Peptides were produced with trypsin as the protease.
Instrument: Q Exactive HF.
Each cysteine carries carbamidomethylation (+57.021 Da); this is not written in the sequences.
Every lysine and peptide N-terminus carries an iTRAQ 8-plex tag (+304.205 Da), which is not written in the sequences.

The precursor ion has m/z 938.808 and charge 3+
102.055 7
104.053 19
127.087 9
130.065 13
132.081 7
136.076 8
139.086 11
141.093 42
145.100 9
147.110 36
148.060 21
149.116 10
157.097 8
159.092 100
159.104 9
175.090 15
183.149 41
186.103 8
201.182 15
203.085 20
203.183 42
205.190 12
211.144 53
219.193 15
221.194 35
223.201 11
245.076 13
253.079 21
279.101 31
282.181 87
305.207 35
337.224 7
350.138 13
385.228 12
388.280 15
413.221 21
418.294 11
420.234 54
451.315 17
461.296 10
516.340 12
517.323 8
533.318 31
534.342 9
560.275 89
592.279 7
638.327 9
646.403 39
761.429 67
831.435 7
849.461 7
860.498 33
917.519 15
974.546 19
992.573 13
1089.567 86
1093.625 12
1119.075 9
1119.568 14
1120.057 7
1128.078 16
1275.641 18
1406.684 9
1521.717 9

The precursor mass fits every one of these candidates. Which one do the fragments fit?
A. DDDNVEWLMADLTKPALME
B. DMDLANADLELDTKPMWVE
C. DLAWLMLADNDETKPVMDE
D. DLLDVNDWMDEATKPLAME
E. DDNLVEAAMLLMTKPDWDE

Answer: D

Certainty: 0.99
Marked peaks: immonium W 159.09; y5 560.28; int. PLA 282.18; b7 1089.57; b4 761.43; b1 420.23; int. PL 211.14; int. PL-CO 183.15; b3 646.40; b5 860.50; y2 279.10; b2 533.32; y1 148.06; int. PLAM 413.22; int. AM 203.09; immonium M 104.05; b6 974.55; b8 1275.64; b14^2+ 1128.08; int. AM-CO 175.09; b14-NH3^2+ 1119.57; y6 992.57; int. DE 245.08; y3 350.14; y7 1093.63; b10 1521.72; b14-H2O^2+ 1119.08; b9 1406.68; immonium E 102.06